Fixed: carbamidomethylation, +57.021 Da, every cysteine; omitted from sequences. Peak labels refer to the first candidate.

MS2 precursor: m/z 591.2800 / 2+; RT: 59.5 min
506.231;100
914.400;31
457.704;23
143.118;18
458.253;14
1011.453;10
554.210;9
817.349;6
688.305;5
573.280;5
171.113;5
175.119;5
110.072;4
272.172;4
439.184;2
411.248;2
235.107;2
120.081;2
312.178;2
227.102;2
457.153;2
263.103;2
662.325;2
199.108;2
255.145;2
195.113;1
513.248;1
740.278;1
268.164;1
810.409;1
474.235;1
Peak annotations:
175.119: y1
272.172: y2
458.253: y3
573.280: y4
688.305: y5
817.349: y6
914.400: y7
457.704: y7++
1011.453: y8
506.231: y8++
171.113: b2
268.164: b3
255.145: y2-NH3
143.118: a2
195.113: int PP
199.108: int PE-CO
227.102: int PE
439.184: int PPED
457.153: int PEDD
554.210: int PPEDD
Peptide: GLPPEDDWPR, probability 0.90
Modifications: none; Molecular formula: C53H76N14O17; Theoretical neutral mass: 1180.5513 Da; Mass error: -4.9 ppm; Intensity explained: 92%; Protein match: Cyclin-dependent kinase 4 (CDK4, P11802); Location: 231-240; Protein's organism: Homo sapiens; Observed mass: 1180.545 Da; Residues whose order the peaks leave open: G1-L2

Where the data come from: Sample organism: Homo sapiens. Note that fragmentation was by HCD.